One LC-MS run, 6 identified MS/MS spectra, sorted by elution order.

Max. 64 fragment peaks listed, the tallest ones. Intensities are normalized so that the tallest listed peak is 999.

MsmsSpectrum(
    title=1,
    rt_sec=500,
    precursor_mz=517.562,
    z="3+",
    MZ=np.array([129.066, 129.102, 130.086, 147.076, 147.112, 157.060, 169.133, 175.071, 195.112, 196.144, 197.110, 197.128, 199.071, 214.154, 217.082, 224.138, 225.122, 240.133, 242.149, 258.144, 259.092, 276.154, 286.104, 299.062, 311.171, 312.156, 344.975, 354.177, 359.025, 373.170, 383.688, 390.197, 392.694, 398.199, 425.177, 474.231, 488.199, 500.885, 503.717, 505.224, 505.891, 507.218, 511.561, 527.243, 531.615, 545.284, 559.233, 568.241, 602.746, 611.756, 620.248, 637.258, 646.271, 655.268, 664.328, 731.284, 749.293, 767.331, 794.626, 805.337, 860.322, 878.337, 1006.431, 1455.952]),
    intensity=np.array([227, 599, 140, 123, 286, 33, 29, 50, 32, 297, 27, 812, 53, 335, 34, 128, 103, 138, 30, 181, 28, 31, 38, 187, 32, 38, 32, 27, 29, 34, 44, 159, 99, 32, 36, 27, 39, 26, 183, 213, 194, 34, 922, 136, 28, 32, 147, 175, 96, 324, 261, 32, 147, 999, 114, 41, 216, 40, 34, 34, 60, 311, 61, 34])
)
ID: QISSEKEEDDNEK
ID confidence: fairly confident, 90%
Molecular formula: C61H99N17O30
Theoretical neutral mass: 1549.6744 Da
Cleavages seen: 11 of 12
Organism: Homo sapiens
Stretches of unproven order: Q1-I2
Peak assignments:
147.11 → y1+ +K
276.15 → y2+ +E
390.20 → y3+ +N
505.22 → y4+ +D
620.25 → y5+ +D
749.29 → y6+ +E
878.34 → y7+ +E
1006.43 → y8+ +K
503.72 → y8++
568.24 → y9++ +E
611.76 → y10++ +S
655.27 → y11++ +S
242.15 → b2+ +QI
129.10 → y1-H2O+
130.09 → y1-NH3+
258.14 → y2-H2O+
373.17 → y3-NH3+
488.20 → y4-NH3+
731.28 → y6-H2O+
860.32 → y7-H2O+
559.23 → y9-H2O++
602.75 → y10-H2O++
646.27 → y11-H2O++
224.14 → b2-H2O+
225.12 → b2-NH3+
311.17 → b3-H2O+
312.16 → b3-NH3+
398.20 → b4-H2O+
527.24 → b5-H2O+
392.69 → b7-H2O++
214.15 → a2+
511.56 → parent-H2O+++
147.08 → internal SS-CO
157.06 → internal SS-H2O
175.07 → internal SS
199.07 → internal SE-H2O
217.08 → internal SE
259.09 → internal EE

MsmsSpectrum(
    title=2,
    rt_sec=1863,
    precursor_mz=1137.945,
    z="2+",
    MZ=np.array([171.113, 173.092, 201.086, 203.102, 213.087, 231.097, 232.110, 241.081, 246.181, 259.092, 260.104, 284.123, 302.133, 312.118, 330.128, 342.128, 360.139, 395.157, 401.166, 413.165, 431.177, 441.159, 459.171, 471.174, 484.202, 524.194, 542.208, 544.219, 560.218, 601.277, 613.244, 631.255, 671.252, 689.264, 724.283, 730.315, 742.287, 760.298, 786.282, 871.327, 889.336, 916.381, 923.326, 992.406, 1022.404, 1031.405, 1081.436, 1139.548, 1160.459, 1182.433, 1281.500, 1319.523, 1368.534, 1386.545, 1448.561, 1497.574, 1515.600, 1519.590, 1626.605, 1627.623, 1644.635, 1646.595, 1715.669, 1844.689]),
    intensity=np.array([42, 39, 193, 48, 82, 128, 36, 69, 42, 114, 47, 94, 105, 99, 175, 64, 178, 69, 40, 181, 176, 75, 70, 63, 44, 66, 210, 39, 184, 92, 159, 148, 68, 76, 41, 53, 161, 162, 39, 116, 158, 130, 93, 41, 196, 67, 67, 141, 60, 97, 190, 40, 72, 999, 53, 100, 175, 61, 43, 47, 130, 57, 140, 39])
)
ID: AETEEAEEPEEDGEEHVC[Carbamidomethyl]VS
ID confidence: confident, 99%
Molecular formula: C90H135N23O44S
Theoretical neutral mass: 2273.8754 Da
Cleavages seen: 12 of 19
Organism: Homo sapiens
Stretches of unproven order: A1-E2, P9-E10, G13-E14, H16-S20
Peak assignments:
601.28 → y5+
730.32 → y6+ +E
916.38 → y8+ +GE
1031.41 → y9+ +D
1160.46 → y10+ +E
1386.55 → y12+ +PE
1515.60 → y13+ +E
1644.64 → y14+ +E
1715.67 → y15+ +A
1844.69 → y16+ +E
201.09 → b2+ +AE
302.13 → b3+ +T
431.18 → b4+ +E
560.22 → b5+ +E
631.26 → b6+ +A
760.30 → b7+ +E
889.34 → b8+ +E
1368.53 → y12-H2O+
1497.57 → y13-H2O+
1626.61 → y14-H2O+
284.12 → b3-H2O+
413.17 → b4-H2O+
542.21 → b5-H2O+
613.24 → b6-H2O+
742.29 → b7-H2O+
871.33 → b8-H2O+
173.09 → a2+
203.10 → internal ET-CO
213.09 → internal ET-H2O
231.10 → internal ET
232.11 → internal VC[Carbamidomethyl]-CO
241.08 → internal EE-H2O
259.09 → internal EE
260.10 → internal VC[Carbamidomethyl]
312.12 → internal EEA-H2O
330.13 → internal EEA
342.13 → internal ETE-H2O
360.14 → internal ETE
459.17 → internal EEAE
471.17 → internal PEED

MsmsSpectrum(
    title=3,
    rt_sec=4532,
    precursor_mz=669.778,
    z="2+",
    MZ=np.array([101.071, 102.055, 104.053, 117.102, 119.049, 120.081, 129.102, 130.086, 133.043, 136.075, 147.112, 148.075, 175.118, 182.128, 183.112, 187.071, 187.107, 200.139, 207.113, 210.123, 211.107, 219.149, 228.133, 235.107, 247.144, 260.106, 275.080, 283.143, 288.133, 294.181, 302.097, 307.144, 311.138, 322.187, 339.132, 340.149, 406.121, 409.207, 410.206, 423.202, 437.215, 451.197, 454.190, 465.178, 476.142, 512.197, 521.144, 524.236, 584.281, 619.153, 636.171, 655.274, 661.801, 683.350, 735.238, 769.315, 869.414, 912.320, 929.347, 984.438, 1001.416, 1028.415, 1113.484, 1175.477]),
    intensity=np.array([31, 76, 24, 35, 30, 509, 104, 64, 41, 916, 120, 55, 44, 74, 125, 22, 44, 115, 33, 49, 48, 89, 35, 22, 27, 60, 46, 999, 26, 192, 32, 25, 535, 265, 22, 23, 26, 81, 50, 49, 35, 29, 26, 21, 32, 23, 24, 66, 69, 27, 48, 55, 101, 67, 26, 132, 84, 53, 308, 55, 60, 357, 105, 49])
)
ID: YFVC[Carbamidomethyl]NMDDFK
ID confidence: confident, 99%
Molecular formula: C60H83N13O18S2
Theoretical neutral mass: 1337.5420 Da
Cleavages seen: 9 of 9
Organism: Homo sapiens
Stretches of unproven order: none
Peak assignments:
147.11 → y1+ +K
294.18 → y2+ +F
409.21 → y3+ +D
524.24 → y4+ +D
655.27 → y5+ +M
769.32 → y6+ +N
929.35 → y7+ +C[Carbamidomethyl]
465.18 → y7++
1028.42 → y8+ +V
1175.48 → y9+ +F
311.14 → b2+ +YF
410.21 → b3+ +V
129.10 → y1-H2O+
130.09 → y1-NH3+
912.32 → y7-NH3+
283.14 → a2+
219.15 → internal FV-CO
247.14 → internal FV
260.11 → internal VC[Carbamidomethyl]
275.08 → internal C[Carbamidomethyl]N
406.12 → internal C[Carbamidomethyl]NM
476.14 → internal NMDD
521.14 → internal C[Carbamidomethyl]NMD
104.05 → imm. M
120.08 → imm. F
133.04 → imm. C(cam)
136.08 → imm. Y

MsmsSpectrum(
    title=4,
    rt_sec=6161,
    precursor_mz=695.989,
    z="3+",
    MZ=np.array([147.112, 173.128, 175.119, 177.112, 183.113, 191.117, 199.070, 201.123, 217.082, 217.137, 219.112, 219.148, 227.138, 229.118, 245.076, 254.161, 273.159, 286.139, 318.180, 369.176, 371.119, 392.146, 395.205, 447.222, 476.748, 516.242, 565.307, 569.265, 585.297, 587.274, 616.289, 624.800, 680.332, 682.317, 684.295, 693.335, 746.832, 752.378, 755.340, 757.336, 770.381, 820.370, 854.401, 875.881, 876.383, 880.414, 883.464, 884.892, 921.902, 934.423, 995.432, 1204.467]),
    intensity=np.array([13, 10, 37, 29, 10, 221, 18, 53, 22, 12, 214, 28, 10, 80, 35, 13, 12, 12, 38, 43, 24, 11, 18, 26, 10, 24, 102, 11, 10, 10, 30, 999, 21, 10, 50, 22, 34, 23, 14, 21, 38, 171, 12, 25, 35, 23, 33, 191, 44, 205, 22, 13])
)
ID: AFVEFEDPRDAEDAVYGR
ID confidence: confident, 99%
Molecular formula: C92H132N24O32
Theoretical neutral mass: 2084.9439 Da
Cleavages seen: 12 of 17
Organism: Homo sapiens
Stretches of unproven order: A1-F2, P8-R9, A11-E12, A14-V15, Y16-G17
Peak assignments:
175.12 → y1+ +R
395.21 → y3+ +YG
565.31 → y5+ +AV
680.33 → y6+ +D
880.41 → y8+ +AE
995.43 → y9+ +D
624.80 → y11++ +PR
682.32 → y12++ +D
746.83 → y13++ +E
820.37 → y14++ +F
884.89 → y15++ +E
934.42 → y16++ +V
219.11 → b2+ +AF
318.18 → b3+ +V
447.22 → b4+ +E
616.29 → y11-NH3++
875.88 → y15-H2O++
876.38 → y15-NH3++
191.12 → a2+
201.12 → internal VE-CO
217.08 → internal ED-CO
229.12 → internal VE
245.08 → internal ED
254.16 → internal PR
286.14 → internal DAV
392.15 → internal FED
569.27 → internal PRDAE
684.30 → internal PRDAED

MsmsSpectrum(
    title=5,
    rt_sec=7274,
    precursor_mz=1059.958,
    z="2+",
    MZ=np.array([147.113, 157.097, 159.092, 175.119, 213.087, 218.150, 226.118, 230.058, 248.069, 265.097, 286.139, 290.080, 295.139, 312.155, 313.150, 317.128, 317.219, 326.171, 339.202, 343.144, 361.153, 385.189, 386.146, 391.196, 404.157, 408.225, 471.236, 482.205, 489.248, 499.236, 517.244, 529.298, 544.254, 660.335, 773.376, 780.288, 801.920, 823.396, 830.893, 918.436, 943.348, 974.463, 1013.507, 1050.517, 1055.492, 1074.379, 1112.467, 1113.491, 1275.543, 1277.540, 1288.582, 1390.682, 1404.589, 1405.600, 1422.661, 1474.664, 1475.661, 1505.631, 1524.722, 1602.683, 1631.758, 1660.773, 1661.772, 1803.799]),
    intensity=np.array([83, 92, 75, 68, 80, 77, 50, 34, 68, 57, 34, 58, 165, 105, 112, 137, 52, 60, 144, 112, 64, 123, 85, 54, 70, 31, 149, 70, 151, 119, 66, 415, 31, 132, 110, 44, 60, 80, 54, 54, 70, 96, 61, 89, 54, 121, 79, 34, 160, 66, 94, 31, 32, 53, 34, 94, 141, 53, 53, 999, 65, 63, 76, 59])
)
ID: GVC[Carbamidomethyl]SLPTEYC[Carbamidomethyl]EYMPDVAK
ID confidence: confident, 99%
Molecular formula: C91H139N21O31S3
Theoretical neutral mass: 2117.9108 Da
Cleavages seen: 14 of 17
Organism: Homo sapiens
Stretches of unproven order: G1-V2, C10-E11, P14-D15
Peak assignments:
147.11 → y1+ +K
218.15 → y2+ +A
317.22 → y3+ +V
529.30 → y5+ +PD
660.34 → y6+ +M
823.40 → y7+ +Y
1112.47 → y9+ +C[Carbamidomethyl]E
1275.54 → y10+ +Y
1404.59 → y11+ +E
1505.63 → y12+ +T
1602.68 → y13+ +P
157.10 → b2+ +GV
317.13 → b3+ +C[Carbamidomethyl]
404.16 → b4+ +S
517.24 → b5+ +L
386.15 → b4-H2O+
499.24 → b5-H2O+
489.25 → a5+
213.09 → internal PD
230.06 → internal C[Carbamidomethyl]S-H2O
248.07 → internal C[Carbamidomethyl]S
286.14 → internal DVA
290.08 → internal C[Carbamidomethyl]E
312.16 → internal PDV
343.14 → internal C[Carbamidomethyl]SL-H2O
361.15 → internal C[Carbamidomethyl]SL
780.29 → internal PTEYC[Carbamidomethyl]E
1405.60 → y11+ isotope

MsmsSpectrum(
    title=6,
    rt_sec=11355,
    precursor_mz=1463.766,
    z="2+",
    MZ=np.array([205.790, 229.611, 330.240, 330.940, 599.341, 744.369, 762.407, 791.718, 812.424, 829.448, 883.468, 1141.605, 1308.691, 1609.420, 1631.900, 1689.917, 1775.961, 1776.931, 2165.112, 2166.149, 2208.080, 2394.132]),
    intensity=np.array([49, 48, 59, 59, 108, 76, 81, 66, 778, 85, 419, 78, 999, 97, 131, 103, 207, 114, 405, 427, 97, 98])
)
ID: ATALLEYPEYSGPLLPASAVAPGPSALDR
ID confidence: fairly confident, 90%
Molecular formula: C133H208N32O42
Theoretical neutral mass: 2925.5124 Da
Cleavages seen: 7 of 28
Organism: Homo sapiens
Stretches of unproven order: A1-E6, P8-Y10, S11-G12, P13-L15, P16-V20, P22-R29
Peak assignments:
812.42 → y8+
883.47 → y9+ +A
1308.69 → y14+
1631.90 → y17+ +PLL
1775.96 → y19+ +SG
2165.11 → y22+ +PEY
599.34 → b6+
762.41 → b7+ +Y

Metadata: The sample derives from Homo sapiens. Experimental condition: strain: K562; treatment: none (nuclear proteome); extract: nuclear extract, FASP digest; method: label-free, SAX fractionation; fraction: SAX pH 3. Peptides were fragmented with HCD.